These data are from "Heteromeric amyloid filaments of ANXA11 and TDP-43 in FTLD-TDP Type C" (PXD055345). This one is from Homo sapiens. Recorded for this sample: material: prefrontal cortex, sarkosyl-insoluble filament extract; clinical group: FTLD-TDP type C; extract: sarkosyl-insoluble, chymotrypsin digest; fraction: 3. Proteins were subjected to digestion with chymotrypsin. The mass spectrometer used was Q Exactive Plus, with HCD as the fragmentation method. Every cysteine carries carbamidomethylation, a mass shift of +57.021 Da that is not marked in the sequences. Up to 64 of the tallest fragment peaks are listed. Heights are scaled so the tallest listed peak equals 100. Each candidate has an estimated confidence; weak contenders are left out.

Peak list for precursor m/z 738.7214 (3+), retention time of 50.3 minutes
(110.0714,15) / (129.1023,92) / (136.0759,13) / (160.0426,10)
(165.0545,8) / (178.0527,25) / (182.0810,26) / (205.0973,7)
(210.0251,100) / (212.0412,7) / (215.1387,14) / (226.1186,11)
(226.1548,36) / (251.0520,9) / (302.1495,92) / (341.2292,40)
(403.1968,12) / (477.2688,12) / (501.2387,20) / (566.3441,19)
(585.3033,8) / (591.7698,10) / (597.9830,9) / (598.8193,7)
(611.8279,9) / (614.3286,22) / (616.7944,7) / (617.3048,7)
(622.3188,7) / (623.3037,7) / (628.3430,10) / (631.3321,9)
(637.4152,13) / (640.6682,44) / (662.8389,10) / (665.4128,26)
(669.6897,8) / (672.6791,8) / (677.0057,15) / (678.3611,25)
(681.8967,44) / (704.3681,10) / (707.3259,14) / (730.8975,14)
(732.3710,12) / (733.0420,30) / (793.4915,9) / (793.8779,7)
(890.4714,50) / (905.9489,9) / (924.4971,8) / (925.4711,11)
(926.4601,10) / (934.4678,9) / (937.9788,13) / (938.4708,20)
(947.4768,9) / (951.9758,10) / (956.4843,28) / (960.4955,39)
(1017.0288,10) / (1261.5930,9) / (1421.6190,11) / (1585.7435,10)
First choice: RAIPQVKCNEQPNRVEIY
ID confidence: confident
Monoisotopic mass: 2213.1375 Da
Backbone bonds with an ion: 9 of 17
Annotated peaks:
  182.0810 y(1)
  890.4714 y(7)
  1261.5930 y(10)
  341.2292 b(3)
  566.3441 b(5)
  665.4128 b(6)
  793.4915 b(7)
  477.2688 b(8)^2
  598.8193 b(10)^2
  662.8389 b(11)^2
  960.4955 b(16)^2
  1017.0288 b(17)^2
  622.3188 y(10)-H2O^2
  951.9758 b(16)-NH3^2
  637.4152 a(6)
  733.0420 precursor-NH3^3
  136.0759 Y immonium